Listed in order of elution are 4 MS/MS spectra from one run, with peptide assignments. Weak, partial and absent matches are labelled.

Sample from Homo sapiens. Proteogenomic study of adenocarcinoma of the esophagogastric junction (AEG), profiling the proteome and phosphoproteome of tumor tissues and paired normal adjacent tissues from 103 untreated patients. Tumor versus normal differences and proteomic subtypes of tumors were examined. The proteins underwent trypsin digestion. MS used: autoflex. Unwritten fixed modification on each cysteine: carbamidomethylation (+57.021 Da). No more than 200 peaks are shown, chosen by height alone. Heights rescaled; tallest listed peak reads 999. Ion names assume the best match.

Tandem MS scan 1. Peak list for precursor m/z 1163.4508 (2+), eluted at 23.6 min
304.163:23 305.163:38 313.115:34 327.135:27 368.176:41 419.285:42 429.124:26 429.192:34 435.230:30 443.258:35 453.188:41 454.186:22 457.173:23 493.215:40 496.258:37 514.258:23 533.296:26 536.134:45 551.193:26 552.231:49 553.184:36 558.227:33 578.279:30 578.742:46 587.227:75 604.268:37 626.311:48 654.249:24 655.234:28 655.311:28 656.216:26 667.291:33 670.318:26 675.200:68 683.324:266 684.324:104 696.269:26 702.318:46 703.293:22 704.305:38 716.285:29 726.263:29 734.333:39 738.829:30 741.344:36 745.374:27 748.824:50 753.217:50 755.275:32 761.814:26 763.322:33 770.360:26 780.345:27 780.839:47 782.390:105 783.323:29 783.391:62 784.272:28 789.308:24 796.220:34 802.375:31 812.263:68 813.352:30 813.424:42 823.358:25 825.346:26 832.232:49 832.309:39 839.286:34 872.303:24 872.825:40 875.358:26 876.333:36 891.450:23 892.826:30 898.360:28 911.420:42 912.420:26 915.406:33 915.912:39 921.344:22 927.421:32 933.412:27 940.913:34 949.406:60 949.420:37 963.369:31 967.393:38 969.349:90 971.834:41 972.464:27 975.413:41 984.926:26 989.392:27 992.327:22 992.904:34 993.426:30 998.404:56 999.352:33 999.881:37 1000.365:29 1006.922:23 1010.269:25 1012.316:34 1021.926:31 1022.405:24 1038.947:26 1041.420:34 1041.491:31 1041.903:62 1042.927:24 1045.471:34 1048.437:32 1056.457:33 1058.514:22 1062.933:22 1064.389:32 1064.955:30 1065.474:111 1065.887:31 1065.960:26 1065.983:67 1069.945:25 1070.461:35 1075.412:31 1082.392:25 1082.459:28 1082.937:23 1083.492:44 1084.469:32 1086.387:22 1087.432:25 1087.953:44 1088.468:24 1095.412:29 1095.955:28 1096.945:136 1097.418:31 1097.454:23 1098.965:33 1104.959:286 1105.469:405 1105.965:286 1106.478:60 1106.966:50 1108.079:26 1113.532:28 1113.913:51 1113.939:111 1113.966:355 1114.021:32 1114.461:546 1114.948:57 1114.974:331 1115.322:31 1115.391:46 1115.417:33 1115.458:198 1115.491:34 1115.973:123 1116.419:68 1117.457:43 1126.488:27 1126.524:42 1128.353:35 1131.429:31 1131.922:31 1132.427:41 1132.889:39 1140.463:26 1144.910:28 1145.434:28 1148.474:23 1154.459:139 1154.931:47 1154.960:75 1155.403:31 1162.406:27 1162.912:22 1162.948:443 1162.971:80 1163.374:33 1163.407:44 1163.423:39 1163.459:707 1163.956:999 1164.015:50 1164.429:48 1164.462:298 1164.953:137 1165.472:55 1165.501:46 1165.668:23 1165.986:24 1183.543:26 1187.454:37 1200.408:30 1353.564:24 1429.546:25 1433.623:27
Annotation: 304.163 (y2), 683.324 (y6), 782.390 (y7), 1126.524 (y10), 1041.420 (y18²⁺), 812.263 (b6), 1128.353 (b9), 748.824 (y14-NH3²⁺), 949.406 (y17-NH3²⁺), 1056.457 (y19-H3PO4²⁺), 1096.945 (y19-NH3²⁺), 313.115 (b3-H3PO4), 898.360 (b17-H3PO4²⁺), 784.272 (a6), 1113.966 (precursor-H3PO4²⁺), 1154.459 (precursor-NH3²⁺), 684.324 (y6 M+1), 783.391 (y7 M+1), 1097.454 (y19-NH3²⁺ M+1), 1114.461 (precursor-H3PO4²⁺ M+1), 1154.960 (precursor-NH3²⁺ M+1)
Hits: {"DQS[Phospho]SWQNSDASQEVGGHQER as its M+1 isotope": 0.40, "DQSS[Phospho]WQNSDASQEVGGHQER as its M+1 isotope": 0.25, "DQSSWQNS[Phospho]DASQEVGGHQER as its M+1 isotope": 0.15}
The peaks do not settle the modification site.
Species: Homo sapiens

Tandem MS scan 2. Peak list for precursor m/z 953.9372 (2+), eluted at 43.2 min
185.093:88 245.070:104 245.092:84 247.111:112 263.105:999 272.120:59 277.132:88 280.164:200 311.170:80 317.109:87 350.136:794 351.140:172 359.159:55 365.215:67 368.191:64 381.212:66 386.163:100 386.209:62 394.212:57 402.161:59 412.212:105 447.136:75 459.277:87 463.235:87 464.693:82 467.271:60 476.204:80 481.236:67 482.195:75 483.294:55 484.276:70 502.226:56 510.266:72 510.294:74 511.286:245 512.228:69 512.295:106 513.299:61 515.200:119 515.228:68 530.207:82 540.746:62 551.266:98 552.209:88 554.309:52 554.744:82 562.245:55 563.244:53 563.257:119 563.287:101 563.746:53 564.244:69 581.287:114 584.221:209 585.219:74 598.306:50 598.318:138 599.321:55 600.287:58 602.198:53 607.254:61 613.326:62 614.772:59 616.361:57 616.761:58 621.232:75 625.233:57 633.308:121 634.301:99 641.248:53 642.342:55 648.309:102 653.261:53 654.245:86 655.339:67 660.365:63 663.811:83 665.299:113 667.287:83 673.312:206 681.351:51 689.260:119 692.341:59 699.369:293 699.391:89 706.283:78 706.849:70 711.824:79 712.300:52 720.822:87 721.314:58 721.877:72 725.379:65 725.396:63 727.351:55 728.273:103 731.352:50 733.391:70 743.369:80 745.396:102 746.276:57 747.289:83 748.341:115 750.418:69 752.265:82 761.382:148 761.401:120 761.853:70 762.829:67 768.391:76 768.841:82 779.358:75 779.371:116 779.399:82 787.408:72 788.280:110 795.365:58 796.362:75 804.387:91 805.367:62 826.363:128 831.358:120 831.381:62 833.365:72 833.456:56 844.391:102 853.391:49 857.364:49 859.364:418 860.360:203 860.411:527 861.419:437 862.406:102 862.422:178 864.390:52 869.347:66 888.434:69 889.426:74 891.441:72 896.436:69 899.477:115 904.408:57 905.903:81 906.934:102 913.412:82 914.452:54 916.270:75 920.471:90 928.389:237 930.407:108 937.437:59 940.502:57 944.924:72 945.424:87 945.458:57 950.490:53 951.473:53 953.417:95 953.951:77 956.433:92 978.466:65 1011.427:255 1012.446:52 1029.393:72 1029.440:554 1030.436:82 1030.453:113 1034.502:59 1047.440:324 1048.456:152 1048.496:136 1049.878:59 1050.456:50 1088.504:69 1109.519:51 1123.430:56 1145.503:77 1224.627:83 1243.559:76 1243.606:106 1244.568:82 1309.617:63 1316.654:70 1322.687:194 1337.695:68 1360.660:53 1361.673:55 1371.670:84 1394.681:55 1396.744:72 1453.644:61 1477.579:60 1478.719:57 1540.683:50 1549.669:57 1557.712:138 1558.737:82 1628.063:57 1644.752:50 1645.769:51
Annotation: 263.105 (y2), 350.136 (y3), 563.257 (y5), 860.411 (y8), 1048.496 (y10), 515.200 (b4), 689.260 (b6), 746.276 (b7), 859.364 (b8), 1047.440 (b10), 1243.559 (b12), 1557.712 (b15), 779.371 (b15²⁺), 1644.752 (b16), 245.092 (y2-H2O), 584.221 (b5-H2O), 648.309 (b7-H3PO4), 728.273 (b7-H2O), 761.401 (b8-H3PO4), 928.389 (b9-H2O), 464.693 (b9-H2O²⁺), 1029.440 (b10-H2O), 515.228 (b10-H2O²⁺), 563.746 (b11-H2O²⁺), 663.811 (b13-H2O²⁺), 1360.660 (b14-H3PO4), 720.822 (b14-H2O²⁺), 721.314 (b14-NH3²⁺), 1540.683 (b15-NH3), 862.406 (b17-H2O²⁺), 944.924 (precursor-H2O²⁺), 185.093 (int. SP), 511.286 (int. PVTNV), 598.318 (int. PVTNVS), 351.140 (y3 M+1), 564.244 (b11-H2O²⁺ M+1), 585.219 (b5-H2O M+1), 599.321 (int. PVTNVS M+1), 860.360 (b8 M+1), 861.419 (y8 M+1), 862.422 (y8 M+2), 945.424 (precursor-H2O²⁺ M+1), 1030.436 (b10-H2O M+1), 1244.568 (b12 M+1), 1361.673 (b14-H3PO4 M+1), 1645.769 (b16 M+1)
Hits: {"HS[Phospho]PLSSGISTPVTNVSPM[Oxidation]": 0.90, "HSPLS[Phospho]SGISTPVTNVSPM[Oxidation]": 0.05}
The peaks do not settle the modification site.
Precursor error: +2.9 ppm; Bond coverage: 9 of 17; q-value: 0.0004; Species: Homo sapiens

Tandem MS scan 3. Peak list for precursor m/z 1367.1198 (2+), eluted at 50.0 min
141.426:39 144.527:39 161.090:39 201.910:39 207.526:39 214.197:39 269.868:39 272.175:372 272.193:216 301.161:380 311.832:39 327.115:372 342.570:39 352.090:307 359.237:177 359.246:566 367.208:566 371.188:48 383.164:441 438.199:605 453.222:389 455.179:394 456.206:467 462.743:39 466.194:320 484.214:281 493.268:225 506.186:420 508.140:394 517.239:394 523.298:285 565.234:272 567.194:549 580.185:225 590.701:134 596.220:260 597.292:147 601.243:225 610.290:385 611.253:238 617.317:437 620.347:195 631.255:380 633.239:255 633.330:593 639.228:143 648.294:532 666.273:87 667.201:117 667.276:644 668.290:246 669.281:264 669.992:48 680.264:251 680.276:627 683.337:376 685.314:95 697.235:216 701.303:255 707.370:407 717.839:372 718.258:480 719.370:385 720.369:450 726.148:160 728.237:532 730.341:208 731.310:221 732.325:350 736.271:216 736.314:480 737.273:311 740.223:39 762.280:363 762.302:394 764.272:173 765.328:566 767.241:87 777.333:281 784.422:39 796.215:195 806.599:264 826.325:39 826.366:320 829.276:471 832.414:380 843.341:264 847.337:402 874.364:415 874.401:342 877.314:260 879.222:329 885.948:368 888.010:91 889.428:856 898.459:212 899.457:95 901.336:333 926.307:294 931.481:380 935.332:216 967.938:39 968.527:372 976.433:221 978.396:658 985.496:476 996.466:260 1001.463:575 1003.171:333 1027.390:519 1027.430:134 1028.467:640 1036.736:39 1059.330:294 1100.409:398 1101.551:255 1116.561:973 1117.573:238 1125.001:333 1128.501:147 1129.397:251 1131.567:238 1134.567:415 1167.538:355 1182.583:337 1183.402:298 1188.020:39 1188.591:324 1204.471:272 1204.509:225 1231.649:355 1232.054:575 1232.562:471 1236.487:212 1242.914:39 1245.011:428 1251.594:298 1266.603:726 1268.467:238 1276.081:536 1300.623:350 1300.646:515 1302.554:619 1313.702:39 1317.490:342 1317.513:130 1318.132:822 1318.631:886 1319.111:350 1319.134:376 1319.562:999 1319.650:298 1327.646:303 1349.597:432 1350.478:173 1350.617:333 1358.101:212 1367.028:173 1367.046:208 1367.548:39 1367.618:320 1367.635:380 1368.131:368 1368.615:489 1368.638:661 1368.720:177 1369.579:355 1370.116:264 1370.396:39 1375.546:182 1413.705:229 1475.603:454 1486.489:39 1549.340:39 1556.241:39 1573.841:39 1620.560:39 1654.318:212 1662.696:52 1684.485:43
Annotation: 359.246 (y3), 617.317 (y5), 832.414 (y7), 889.428 (y8), 1116.561 (y10), 707.370 (y13²⁺), 985.496 (y19²⁺), 352.090 (b3), 764.272 (b7), 1182.583 (y23-H2O²⁺), 438.199 (b5-H3PO4), 736.271 (a7), 1318.132 (precursor-H3PO4²⁺), 1358.101 (precursor-H2O²⁺), 1117.573 (y10 M+1), 1318.631 (precursor-H3PO4²⁺ M+1), 1319.134 (precursor-H3PO4²⁺ M+2)
Hits: {"PSS[Phospho]PSPMPSSTPSPSLNLGNTEEAIR": 0.35, "PSSPS[Phospho]PMPSSTPSPSLNLGNTEEAIR": 0.30, "PS[Phospho]SPSPMPSSTPSPSLNLGNTEEAIR": 0.10}
The peaks do not settle the modification site.

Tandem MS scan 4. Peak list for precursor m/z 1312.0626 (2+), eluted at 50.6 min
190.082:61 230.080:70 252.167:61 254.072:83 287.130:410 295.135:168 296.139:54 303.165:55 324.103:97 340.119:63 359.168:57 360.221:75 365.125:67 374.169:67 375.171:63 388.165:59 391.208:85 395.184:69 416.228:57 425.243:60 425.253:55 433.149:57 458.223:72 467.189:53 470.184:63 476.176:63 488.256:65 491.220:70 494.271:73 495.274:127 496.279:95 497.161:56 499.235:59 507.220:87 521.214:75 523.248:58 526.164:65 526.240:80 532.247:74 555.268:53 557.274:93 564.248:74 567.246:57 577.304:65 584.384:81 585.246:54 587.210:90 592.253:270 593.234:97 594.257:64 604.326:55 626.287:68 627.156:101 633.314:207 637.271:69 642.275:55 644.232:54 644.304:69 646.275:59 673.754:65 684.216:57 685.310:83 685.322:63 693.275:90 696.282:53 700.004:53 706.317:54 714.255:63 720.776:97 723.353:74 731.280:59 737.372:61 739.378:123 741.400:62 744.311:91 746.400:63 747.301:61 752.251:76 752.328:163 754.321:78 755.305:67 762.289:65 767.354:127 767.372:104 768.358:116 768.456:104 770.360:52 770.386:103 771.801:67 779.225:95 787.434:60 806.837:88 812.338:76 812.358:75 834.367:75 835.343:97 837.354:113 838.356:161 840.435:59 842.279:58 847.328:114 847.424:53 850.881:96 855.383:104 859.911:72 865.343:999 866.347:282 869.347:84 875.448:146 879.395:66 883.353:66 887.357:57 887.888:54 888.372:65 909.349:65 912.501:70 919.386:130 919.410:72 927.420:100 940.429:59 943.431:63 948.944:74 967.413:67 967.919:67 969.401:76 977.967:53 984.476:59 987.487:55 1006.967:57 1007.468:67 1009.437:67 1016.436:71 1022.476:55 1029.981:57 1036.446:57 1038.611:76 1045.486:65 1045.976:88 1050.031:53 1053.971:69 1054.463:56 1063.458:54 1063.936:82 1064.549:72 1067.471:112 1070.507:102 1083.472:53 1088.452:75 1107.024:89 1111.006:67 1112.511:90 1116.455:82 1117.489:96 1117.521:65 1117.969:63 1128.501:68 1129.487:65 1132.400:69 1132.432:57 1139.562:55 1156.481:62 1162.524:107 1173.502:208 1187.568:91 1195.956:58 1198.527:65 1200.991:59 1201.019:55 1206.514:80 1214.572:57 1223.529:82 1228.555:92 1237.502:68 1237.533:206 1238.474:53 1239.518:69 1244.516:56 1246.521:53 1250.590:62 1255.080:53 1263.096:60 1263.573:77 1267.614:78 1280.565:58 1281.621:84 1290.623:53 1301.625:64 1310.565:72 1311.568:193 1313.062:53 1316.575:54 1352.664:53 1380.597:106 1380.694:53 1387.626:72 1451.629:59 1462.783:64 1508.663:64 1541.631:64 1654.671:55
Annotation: 190.082 (y2), 287.130 (y3), 374.169 (y4), 1116.455 (y12), 1173.502 (y13), 1244.516 (y14), 359.168 (b3), 526.164 (b4), 752.251 (b6), 865.343 (b7), 1237.533 (b10), 754.321 (b14²⁺), 1156.481 (y13-NH3), 767.372 (b7-H3PO4), 847.328 (b7-H2O), 1139.562 (b10-H3PO4), 1281.621 (b12-H3PO4), 1352.664 (b13-H3PO4), 837.354 (b16-H2O²⁺), 1263.096 (precursor-H3PO4²⁺), 585.246 (int. PSDGLD), 866.347 (b7 M+1)
Hits: {"RSDS[Phospho]PEIPFQAAAGPSDGLDASSPGN": 0.65, "RS[Phospho]DSPEIPFQAAAGPSDGLDASSPGN": 0.15}
The peaks do not settle the modification site.